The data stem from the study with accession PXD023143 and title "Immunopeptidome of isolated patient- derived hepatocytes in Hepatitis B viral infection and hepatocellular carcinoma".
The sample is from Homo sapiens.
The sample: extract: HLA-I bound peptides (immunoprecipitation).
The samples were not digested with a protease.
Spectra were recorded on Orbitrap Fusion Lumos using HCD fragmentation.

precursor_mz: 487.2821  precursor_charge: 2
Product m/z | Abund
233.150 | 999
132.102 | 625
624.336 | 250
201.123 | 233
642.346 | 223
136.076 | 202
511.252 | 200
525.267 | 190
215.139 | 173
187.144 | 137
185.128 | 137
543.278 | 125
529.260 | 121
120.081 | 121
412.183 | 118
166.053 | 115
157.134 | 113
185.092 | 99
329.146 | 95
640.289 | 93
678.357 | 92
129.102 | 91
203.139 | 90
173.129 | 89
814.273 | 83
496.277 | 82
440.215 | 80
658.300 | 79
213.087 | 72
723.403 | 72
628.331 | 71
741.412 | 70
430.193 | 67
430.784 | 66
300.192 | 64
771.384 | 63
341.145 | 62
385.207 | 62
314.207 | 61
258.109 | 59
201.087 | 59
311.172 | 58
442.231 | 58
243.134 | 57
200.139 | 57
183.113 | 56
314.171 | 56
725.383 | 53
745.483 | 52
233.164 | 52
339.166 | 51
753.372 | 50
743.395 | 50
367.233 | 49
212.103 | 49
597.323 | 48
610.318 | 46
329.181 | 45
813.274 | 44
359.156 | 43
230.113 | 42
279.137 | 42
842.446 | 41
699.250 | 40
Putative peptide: IAEQTVVTL (confidence 99%)
Modifications: none; Theoretical neutral mass: 972.5492 Da; Mass error: +0.5 ppm; Bond coverage: 7 of 8; From protein: Ras GTPase-activating-like protein IQGAP2 (IQGAP2, Q13576); Species: Homo sapiens; Precursor neutral mass: 972.550 Da
Peak assignments:
132.102	y1
157.134	a2
173.129	int. TV-CO
183.113	int. TV-H2O
185.128	b2
201.087	int. AE
201.123	int. TV
212.103	int. QT-H2O
215.139	y2-H2O
230.113	int. QT
233.150	y2
258.109	int. EQ
300.192	int. TVV
311.172	int. QTV-H2O
314.171	b3
314.207	y3-H2O
329.146	int. AEQ
329.181	int. QTV
341.145	int. EQT-H2O
359.156	int. EQT
430.193	int. AEQT
442.231	b4
525.267	b5-H2O
543.278	b5
624.336	b6-H2O
642.346	b6
723.403	b7-H2O
741.412	b7